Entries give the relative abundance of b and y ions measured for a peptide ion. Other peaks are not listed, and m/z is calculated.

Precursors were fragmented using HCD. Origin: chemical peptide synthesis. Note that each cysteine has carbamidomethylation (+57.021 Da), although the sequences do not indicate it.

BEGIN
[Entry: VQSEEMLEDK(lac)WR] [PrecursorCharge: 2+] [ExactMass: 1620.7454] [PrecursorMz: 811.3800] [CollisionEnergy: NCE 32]
Peak m/z;RA (%);label
175.119;46;y1
228.134;75;b2
315.166;16;b3
361.198;19;y2
444.209;30;b4
561.314;35;y3
573.251;6;b5
631.284;1;b10^2
654.300;4;y9^2
676.341;38;y4
697.816;3;y10^2
704.292;2;b6
805.384;53;y5
817.376;1;b7
918.468;58;y6
1049.508;47;y7
1178.551;36;y8
1307.594;20;y9
1394.626;100;y10
END

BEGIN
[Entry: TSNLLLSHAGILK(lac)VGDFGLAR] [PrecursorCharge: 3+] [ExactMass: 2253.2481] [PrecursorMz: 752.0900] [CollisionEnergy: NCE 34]
Peak m/z;RA (%);label
175.119;37;y1
189.087;7;b2
246.156;4;y2
303.130;17;b3
359.240;4;y3
416.214;10;b4
416.262;11;y4
529.298;5;b5
563.330;61;y5
678.357;15;y6
735.378;100;y7
834.447;68;y8
920.028;4;y17^2
937.510;11;b9
994.532;27;b10
1033.591;4;y19^2
1034.563;38;y9
1107.616;27;b11
1147.647;22;y10
1220.700;18;b12
1317.753;15;y12
1388.790;11;y13
1420.816;6;b13
END

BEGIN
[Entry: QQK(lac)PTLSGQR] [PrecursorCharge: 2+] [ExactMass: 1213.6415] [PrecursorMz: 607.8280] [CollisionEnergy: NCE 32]
Peak m/z;RA (%);label
175.119;7;y1
257.124;17;b2
303.178;1;y2
331.185;1;y6^2
360.199;6;y3
379.711;11;y7^2
447.231;16;y4
457.241;11;b3
479.769;8;y8^2
543.799;1;y9^2
560.315;9;y5
661.363;9;y6
758.416;100;y7
768.425;1;b6
855.457;1;b7
912.479;1;b8
958.532;22;y8
1040.537;1;b9
1086.590;1;y9
END

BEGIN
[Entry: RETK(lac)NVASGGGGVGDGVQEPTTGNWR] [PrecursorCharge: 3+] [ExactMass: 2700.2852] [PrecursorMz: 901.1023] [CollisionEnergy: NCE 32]
Peak m/z;RA (%);label
175.119;10;y1
286.151;5;b2
361.198;7;y2
387.199;11;b3
400.717;8;b6^2
416.209;13;y7^2
436.235;1;b7^2
475.241;1;y3
532.263;16;y4
536.773;1;b10^2
544.760;2;y9^2
565.283;7;b11^2
587.315;14;b4
593.794;3;b12^2
594.294;3;y10^2
622.805;1;y11^2
633.310;13;y5
643.328;2;b13^2
671.839;2;b14^2
701.358;12;b5
708.829;7;y13^2
734.358;11;y6
757.863;1;b16^2
758.363;2;y14^2
786.874;1;y15^2
800.426;27;b6
807.398;2;b17^2
831.411;100;y7
843.895;1;y17^2
871.427;3;b18^2
871.463;32;b7
935.948;2;b19^2
958.495;11;b8
960.453;31;y8
1015.517;5;b9
1072.538;5;b10
1088.512;42;y9
1129.560;11;b11
1186.581;18;b12
1187.580;16;y10
1244.602;17;y11
1285.650;12;b13
1342.671;4;b14
1359.629;4;y12
1416.650;8;y13
1457.698;6;b15
1514.719;7;b16
1515.719;6;y14
1613.788;5;b17
1686.783;1;y17
1741.846;1;b18
1870.889;4;b19
END

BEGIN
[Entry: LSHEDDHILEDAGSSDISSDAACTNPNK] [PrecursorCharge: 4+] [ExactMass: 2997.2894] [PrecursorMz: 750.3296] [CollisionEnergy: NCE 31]
Peak m/z;RA (%);label
131.081;1;y2^2
147.113;66;y1
201.123;20;b2
261.156;8;y2
338.182;9;b3
358.208;58;y3
367.169;6;y6^2
402.687;2;y7^2
417.672;9;b7^2
467.225;9;b4
472.251;22;y4
474.215;16;b8^2
478.216;2;b13^3
507.227;2;b14^3
530.757;2;b9^2
573.299;25;y5
582.252;3;b5
582.751;5;y11^2
595.278;11;b10^2
641.285;2;b18^3
652.791;23;b11^2
688.310;28;b12^2
716.821;38;b13^2
733.330;98;y6
760.337;20;b14^2
783.839;2;y15^2
803.853;5;b15^2
804.367;49;y7
806.356;9;y23^3
834.338;6;b7
861.366;100;b16^2
875.404;17;y8
905.381;3;y18^2
917.908;5;b17^2
947.422;17;b8
961.424;3;b18^2
962.409;6;y27^3
990.431;20;y9
1004.940;2;b19^2
1060.506;26;b9
1062.454;7;b20^2
1097.972;4;b21^2
1133.491;14;b22^2
1164.495;8;y11
1189.548;2;b10
1304.575;2;b11
1375.612;9;b12
1519.666;1;b14
1566.670;2;y15
1694.729;10;y17
1834.809;1;b17
END